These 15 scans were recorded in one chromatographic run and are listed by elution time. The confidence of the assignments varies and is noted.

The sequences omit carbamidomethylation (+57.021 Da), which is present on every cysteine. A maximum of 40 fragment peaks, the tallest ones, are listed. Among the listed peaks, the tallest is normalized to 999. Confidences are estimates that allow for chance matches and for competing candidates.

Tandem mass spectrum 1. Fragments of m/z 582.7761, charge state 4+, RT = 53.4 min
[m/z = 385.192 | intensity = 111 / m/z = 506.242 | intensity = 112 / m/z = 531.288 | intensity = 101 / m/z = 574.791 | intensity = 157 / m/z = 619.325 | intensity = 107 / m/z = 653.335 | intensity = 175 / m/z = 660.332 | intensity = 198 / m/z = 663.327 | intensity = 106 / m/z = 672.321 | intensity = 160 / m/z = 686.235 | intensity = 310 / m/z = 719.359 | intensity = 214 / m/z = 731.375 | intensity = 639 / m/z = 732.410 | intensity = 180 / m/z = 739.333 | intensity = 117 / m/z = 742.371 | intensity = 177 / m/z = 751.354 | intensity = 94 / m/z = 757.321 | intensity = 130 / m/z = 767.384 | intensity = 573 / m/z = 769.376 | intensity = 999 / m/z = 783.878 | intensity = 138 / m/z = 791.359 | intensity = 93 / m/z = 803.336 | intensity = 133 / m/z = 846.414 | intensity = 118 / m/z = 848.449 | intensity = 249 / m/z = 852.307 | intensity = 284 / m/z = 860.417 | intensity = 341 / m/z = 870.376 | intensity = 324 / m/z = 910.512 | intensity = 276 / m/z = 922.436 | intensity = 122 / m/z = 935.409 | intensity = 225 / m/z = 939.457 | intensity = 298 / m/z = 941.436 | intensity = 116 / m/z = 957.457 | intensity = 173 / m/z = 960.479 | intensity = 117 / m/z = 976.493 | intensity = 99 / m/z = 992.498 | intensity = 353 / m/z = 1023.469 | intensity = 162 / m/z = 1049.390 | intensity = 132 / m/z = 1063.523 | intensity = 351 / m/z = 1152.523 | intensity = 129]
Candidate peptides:
#1 LDGPVHPATCQCPQPAHEWK (60%)
#2 another sequence or form (40%)
Matched peaks:
mz,ion
619.325,b6
767.384,y6
992.498,y8
1152.523,y9
Probable co-eluting peptide: AAYEAELGDAR (2+), giving y5 531.288, y6 660.332, y8 860.417, y9 1023.469

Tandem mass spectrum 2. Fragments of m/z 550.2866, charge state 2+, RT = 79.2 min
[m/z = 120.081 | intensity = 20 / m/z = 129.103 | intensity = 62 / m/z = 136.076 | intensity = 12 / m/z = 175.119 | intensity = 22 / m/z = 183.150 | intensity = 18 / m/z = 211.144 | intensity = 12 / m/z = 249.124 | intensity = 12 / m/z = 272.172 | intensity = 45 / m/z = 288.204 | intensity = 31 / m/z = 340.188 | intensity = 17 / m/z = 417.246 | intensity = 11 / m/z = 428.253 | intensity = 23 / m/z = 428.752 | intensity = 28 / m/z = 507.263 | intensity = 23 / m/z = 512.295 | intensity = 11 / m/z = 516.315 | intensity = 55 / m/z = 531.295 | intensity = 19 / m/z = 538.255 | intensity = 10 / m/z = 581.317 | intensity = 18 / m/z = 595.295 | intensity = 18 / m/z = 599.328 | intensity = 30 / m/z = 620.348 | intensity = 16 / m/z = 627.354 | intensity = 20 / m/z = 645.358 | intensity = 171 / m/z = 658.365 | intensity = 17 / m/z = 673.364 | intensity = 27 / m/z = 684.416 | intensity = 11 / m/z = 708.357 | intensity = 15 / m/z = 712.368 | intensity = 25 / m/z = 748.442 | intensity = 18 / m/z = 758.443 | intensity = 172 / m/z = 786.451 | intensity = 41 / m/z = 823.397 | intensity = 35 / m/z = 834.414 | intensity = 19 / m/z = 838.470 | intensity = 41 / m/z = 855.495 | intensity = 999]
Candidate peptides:
#1 DEPLKTPDGK (45%)
#2 another sequence or form (55%)
Matched peaks:
mz,ion
129.103,y1-H2O
183.150,int PL-CO
211.144,int PL
340.188,int EPL
428.253,y8^2
627.354,y6-H2O
645.358,y6
758.443,y7
838.470,y8-NH3
855.495,y8

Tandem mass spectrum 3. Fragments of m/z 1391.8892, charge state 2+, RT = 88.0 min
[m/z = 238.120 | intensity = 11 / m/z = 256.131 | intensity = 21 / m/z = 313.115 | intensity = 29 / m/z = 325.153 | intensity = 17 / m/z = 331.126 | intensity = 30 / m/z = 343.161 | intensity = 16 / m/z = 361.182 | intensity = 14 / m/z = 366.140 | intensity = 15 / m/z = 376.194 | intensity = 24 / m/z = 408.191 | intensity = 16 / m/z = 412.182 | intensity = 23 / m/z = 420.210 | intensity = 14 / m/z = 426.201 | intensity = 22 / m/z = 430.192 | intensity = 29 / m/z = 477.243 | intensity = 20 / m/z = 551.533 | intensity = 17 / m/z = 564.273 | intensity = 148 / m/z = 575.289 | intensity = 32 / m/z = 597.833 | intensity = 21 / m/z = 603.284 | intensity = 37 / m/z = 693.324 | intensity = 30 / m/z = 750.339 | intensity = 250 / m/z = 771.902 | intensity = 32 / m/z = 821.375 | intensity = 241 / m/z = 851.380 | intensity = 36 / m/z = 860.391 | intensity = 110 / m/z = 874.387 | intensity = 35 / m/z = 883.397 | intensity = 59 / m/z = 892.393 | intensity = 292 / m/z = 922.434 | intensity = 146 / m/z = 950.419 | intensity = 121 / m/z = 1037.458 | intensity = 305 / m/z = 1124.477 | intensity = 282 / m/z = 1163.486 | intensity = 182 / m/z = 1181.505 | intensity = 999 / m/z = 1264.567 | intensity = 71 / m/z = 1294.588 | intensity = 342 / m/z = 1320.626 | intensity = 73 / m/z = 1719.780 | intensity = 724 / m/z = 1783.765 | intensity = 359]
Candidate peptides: none found

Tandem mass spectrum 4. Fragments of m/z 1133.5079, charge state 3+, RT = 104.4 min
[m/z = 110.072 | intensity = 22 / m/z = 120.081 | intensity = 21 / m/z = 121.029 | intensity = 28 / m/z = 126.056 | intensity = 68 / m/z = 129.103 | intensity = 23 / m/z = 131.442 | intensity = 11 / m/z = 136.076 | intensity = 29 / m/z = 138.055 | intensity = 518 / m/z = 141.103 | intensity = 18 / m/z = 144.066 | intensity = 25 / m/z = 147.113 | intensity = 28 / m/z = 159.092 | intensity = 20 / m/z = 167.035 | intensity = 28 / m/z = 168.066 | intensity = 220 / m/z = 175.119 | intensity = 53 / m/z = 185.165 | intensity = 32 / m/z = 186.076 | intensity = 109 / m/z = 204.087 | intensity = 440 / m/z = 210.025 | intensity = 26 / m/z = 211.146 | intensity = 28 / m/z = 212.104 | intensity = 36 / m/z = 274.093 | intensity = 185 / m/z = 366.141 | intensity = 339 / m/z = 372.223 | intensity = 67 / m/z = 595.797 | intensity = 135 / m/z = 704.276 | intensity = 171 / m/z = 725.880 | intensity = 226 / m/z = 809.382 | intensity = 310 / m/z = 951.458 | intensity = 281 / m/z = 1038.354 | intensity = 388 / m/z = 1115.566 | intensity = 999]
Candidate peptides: unknown

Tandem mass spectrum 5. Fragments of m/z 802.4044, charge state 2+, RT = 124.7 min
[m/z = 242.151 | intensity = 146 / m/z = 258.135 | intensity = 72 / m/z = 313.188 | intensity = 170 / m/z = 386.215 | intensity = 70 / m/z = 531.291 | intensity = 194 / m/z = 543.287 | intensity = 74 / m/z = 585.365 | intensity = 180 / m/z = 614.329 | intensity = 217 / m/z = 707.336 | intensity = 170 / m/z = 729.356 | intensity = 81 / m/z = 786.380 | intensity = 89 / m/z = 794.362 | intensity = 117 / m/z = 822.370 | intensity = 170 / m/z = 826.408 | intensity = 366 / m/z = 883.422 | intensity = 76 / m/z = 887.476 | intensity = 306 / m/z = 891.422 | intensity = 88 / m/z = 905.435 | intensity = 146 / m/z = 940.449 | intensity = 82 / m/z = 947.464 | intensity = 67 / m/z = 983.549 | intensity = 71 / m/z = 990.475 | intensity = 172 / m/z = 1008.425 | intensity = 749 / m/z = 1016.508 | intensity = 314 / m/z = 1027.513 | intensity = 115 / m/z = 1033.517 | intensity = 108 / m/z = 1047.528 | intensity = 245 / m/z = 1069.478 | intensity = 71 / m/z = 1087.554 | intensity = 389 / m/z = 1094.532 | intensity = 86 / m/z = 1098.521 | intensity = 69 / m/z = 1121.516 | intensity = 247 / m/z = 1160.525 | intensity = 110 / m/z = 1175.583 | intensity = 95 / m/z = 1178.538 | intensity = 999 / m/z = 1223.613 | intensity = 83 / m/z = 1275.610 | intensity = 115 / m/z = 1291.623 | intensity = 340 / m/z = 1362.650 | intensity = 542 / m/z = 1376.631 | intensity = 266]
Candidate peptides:
#1 QLLYDELDEVNPR (60%)
#2 IICEAEGWLPGTTR isolated at M+1 (20%)
#3 another sequence or form (20%)
More than one peptide fits the precursor and some of the fragments.
Matched peaks under the best match:
mz,ion
242.151,b2
386.215,y3
614.329,y5
729.356,y6
990.475,b8
1069.478,y9-NH3
1362.650,y11

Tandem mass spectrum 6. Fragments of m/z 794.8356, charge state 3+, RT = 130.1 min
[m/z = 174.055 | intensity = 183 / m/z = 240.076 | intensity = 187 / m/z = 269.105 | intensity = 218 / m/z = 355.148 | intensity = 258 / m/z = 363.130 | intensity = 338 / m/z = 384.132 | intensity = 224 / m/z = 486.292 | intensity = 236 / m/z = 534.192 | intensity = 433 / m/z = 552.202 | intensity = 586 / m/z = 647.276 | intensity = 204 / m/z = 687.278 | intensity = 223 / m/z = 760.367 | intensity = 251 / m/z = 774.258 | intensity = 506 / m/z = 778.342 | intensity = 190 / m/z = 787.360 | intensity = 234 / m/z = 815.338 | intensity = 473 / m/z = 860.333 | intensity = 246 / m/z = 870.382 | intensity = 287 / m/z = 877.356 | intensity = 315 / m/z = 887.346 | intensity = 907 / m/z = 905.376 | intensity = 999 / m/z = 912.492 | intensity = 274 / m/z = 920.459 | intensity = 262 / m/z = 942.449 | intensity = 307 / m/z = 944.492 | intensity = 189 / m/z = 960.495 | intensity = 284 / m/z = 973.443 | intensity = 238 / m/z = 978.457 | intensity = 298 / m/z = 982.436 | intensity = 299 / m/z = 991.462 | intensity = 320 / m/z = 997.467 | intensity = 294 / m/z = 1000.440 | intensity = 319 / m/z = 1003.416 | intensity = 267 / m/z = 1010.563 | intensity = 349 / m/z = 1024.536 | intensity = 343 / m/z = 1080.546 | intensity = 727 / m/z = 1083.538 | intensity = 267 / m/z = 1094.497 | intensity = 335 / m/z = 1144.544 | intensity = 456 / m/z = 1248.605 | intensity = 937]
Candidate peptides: no reliable match

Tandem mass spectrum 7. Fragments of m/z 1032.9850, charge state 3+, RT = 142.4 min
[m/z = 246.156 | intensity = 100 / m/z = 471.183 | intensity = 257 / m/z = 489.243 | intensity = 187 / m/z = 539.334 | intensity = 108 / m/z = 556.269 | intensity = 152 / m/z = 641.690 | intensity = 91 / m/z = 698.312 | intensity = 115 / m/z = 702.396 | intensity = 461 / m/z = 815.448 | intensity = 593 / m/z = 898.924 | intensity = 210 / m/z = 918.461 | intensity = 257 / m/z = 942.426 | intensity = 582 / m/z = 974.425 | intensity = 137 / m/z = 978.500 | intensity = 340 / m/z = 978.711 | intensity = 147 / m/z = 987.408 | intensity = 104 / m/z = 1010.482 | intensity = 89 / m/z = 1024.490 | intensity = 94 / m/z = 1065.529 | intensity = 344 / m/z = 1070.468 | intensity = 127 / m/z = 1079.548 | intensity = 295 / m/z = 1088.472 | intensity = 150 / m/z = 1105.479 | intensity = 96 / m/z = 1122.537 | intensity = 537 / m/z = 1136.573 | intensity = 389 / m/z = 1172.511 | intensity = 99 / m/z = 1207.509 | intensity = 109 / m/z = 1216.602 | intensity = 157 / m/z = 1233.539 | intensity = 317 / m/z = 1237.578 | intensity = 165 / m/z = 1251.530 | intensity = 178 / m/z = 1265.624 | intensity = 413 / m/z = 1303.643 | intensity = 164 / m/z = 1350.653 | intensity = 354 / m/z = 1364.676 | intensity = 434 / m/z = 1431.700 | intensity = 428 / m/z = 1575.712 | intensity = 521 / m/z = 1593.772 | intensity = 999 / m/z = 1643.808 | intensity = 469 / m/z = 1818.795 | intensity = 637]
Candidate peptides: no peptide assigned

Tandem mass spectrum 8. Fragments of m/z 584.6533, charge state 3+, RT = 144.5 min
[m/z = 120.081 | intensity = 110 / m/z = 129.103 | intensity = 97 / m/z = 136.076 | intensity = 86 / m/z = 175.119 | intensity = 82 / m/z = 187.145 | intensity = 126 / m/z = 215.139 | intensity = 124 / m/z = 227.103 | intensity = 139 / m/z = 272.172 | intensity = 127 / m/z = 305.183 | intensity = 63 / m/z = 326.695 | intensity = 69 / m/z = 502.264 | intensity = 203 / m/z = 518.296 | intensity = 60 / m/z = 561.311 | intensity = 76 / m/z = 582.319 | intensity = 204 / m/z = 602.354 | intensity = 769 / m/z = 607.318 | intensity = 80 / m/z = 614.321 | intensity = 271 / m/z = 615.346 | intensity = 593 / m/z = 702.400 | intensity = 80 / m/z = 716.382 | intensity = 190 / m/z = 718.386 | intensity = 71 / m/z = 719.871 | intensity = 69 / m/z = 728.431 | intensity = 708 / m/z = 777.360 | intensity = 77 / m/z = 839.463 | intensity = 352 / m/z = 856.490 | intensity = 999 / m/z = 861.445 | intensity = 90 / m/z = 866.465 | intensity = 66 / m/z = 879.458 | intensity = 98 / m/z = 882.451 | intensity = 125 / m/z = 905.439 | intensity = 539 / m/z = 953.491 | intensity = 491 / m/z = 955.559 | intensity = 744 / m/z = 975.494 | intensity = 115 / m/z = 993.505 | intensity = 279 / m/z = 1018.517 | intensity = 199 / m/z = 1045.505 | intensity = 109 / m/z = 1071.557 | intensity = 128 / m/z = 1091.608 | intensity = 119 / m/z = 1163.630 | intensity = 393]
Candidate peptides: unidentified

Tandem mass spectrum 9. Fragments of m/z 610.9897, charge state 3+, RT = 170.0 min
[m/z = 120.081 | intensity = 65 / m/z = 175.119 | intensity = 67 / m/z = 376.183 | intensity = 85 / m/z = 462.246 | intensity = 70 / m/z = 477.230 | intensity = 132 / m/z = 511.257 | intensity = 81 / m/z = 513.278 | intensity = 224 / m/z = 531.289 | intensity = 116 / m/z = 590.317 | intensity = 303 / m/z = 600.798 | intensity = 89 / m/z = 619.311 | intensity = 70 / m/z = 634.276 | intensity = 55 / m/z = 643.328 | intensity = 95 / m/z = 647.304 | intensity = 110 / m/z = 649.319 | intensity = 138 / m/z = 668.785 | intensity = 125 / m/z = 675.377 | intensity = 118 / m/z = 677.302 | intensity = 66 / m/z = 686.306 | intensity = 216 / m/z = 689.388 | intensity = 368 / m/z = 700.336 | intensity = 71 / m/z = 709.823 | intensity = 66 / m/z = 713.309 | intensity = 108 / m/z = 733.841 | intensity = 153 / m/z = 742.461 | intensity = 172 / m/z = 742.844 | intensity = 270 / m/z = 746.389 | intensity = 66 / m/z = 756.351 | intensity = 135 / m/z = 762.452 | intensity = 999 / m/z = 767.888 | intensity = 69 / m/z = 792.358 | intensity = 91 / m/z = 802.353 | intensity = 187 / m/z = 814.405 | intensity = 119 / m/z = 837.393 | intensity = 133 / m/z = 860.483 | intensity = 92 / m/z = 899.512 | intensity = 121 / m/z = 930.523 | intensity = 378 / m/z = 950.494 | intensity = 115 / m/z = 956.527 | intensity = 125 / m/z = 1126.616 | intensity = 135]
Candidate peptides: no peptide assigned

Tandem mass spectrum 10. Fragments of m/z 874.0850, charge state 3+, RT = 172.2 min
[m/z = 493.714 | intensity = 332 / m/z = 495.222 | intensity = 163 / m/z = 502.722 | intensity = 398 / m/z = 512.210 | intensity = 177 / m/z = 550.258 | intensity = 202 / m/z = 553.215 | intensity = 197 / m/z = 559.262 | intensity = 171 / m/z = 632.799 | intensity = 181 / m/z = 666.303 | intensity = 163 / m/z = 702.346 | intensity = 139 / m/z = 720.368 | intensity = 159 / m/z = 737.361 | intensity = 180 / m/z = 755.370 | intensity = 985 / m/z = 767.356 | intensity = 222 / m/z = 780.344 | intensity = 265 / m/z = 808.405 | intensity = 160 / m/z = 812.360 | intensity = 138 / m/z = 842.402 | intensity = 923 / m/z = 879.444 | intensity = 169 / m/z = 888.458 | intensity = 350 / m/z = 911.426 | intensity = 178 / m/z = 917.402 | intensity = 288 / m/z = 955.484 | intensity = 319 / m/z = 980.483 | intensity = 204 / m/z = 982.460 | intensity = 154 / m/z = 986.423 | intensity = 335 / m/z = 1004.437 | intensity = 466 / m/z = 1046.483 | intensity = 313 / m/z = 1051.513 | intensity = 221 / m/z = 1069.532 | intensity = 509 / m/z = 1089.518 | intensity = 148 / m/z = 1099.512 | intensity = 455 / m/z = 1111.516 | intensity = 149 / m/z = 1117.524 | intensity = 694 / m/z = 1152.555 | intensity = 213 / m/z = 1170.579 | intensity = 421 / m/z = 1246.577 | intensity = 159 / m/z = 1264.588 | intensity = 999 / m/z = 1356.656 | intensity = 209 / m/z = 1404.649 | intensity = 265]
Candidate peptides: unknown

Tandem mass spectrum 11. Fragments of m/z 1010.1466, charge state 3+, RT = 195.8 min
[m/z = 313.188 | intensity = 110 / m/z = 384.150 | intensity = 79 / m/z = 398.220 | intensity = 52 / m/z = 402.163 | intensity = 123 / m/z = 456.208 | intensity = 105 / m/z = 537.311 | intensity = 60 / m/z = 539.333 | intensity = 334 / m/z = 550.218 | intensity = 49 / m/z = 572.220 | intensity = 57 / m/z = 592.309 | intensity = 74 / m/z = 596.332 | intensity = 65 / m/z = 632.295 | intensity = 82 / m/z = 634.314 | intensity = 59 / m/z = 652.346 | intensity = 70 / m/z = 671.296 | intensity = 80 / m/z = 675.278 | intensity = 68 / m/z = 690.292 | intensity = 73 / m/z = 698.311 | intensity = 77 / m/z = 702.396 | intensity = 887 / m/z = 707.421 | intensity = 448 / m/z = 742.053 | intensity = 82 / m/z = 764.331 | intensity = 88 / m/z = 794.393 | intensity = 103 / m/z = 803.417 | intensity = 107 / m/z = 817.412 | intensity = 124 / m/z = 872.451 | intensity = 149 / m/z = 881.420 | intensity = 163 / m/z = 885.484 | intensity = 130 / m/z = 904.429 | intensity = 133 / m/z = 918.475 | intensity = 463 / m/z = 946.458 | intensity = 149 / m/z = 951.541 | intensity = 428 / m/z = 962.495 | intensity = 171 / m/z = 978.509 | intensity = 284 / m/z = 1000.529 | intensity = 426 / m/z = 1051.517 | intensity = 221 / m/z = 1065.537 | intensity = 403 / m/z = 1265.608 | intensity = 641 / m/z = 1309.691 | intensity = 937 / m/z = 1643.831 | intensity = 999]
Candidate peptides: no reliable match
Part of the spectrum fits: SGDAAMVNMEPSKPM[Oxidation]VVEAFTDYPPLGR (3+), giving b5 402.163, y5 539.333, y6 702.396, y9 1065.537, y11 1265.608

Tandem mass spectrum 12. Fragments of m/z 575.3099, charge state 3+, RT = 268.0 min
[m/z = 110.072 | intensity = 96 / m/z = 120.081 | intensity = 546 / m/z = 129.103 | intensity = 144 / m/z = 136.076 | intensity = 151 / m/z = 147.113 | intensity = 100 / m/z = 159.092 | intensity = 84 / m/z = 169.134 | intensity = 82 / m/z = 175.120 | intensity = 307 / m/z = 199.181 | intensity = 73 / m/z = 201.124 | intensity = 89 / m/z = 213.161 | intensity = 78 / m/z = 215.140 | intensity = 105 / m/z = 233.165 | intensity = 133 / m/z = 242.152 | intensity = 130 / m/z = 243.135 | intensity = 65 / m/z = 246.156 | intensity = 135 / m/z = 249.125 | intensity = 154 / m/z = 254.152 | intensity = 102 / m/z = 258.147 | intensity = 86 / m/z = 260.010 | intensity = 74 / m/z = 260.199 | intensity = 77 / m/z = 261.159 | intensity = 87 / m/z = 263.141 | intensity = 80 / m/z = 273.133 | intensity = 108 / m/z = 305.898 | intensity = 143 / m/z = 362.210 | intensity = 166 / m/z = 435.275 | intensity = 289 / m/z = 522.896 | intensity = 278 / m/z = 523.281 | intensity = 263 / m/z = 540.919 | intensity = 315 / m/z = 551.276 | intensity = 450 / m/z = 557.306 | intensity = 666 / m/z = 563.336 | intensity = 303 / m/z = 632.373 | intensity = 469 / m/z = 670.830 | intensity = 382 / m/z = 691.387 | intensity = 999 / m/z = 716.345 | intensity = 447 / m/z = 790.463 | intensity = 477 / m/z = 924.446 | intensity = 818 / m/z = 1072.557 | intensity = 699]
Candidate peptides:
#1 SKASEAAAAFVQQFLR (90%)
Modifications: none
Monoisotopic mass: 1722.9053 Da
Precursor mass error: +1.5 ppm
Intensity explained: 28%
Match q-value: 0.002
Protein match: HEAT repeat-containing protein (BN1205_026320, B6KJ39)
Matched peaks:
mz,ion
120.081,F immonium
175.120,y1
435.275,y3
563.336,y4
691.387,y5
790.463,y6

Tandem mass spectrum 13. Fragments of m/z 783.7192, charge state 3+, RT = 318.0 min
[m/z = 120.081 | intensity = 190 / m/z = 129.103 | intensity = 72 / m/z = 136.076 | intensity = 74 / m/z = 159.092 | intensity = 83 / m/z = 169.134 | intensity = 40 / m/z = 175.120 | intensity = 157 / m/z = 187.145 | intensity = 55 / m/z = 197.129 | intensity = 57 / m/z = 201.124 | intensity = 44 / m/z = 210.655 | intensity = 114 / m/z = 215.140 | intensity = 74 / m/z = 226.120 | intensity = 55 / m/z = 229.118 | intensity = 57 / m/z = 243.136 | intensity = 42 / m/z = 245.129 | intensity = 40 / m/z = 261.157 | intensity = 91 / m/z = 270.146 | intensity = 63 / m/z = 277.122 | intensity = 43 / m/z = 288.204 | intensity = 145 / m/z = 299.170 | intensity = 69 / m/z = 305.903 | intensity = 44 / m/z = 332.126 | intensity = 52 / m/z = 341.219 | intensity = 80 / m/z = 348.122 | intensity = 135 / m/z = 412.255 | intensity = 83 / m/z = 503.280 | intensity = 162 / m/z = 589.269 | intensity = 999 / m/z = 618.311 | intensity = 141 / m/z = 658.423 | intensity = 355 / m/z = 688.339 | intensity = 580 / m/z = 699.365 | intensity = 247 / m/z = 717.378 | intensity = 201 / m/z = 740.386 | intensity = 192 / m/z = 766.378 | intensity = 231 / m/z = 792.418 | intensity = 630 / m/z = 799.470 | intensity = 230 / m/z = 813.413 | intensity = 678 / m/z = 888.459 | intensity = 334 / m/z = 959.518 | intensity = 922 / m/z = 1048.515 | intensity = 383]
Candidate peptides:
#1 TDMLPSLLTTDLCSLVGNQDR (90%)
Modifications: only the fixed ones
Monoisotopic mass: 2348.1352 Da
Precursor mass error: +0.2 ppm
Intensity explained: 27%
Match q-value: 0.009
Protein match: Ribosomal RNA-processing protein 44 (BN1205_073440, V4YVE3)
Matched peaks:
mz,ion
175.120,y1
348.122,b3
589.269,y5
688.339,y6
888.459,y8

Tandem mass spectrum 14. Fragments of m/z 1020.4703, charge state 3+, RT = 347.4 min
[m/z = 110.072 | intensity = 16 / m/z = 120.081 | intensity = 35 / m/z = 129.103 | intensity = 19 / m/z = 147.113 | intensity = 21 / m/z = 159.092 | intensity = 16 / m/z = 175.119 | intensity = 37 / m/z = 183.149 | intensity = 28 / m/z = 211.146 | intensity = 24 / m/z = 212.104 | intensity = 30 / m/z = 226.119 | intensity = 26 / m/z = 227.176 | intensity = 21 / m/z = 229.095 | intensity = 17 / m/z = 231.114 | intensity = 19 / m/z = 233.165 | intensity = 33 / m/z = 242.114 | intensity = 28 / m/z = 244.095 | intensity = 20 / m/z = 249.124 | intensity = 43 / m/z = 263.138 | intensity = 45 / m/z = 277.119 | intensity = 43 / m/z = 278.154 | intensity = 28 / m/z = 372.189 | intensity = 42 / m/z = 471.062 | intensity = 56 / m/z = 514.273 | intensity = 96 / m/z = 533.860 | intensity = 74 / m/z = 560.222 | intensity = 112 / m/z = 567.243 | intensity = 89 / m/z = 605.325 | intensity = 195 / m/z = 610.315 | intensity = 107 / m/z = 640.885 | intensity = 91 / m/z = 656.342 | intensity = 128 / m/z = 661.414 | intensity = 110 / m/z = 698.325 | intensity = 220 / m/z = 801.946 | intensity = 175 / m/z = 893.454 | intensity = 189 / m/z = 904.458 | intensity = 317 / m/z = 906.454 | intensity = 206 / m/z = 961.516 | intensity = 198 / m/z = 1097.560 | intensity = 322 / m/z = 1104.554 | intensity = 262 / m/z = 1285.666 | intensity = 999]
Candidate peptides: not identified

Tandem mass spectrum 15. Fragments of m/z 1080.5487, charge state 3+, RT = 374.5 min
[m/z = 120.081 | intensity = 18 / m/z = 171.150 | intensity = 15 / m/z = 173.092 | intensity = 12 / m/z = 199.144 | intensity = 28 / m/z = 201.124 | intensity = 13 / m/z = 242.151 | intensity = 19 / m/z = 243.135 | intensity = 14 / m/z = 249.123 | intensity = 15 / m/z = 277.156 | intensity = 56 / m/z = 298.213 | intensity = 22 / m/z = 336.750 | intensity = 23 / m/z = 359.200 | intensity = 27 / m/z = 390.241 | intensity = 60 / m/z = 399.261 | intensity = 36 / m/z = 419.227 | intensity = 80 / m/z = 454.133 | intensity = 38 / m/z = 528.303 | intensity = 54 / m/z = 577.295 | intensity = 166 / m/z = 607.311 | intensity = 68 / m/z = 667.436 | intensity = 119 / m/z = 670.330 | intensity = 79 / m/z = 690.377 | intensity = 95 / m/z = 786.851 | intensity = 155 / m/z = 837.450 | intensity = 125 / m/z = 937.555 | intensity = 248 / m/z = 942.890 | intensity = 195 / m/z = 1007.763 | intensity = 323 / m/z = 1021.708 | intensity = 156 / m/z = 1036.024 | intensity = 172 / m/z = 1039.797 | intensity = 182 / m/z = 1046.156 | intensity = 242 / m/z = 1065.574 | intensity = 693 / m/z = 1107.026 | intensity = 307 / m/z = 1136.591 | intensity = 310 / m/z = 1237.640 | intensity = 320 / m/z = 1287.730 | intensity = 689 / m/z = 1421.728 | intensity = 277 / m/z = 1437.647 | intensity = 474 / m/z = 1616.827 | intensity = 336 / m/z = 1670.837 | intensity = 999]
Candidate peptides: none found

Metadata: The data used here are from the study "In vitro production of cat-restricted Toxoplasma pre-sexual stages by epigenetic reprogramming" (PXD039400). Species listed for the study: Homo sapiens and Toxoplasma gondii RH. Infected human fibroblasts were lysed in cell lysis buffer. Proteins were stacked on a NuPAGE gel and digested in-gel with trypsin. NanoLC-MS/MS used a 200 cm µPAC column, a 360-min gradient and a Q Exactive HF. Sample conditions: strain: RH AP2XII-1 mAID / AP2XI-2 mAID; material: infected human foreskin fibroblast cells; genotype: AP2XII-1 and AP2XI-2 conditional double knockdown (auxin-inducible degron); treatment: indole-3-acetic acid (AP2 depletion); time: 48 h; medium: DMEM with 10% fetal bovine serum. Proteolysis was carried out with trypsin. MS instrument: Q Exactive HF.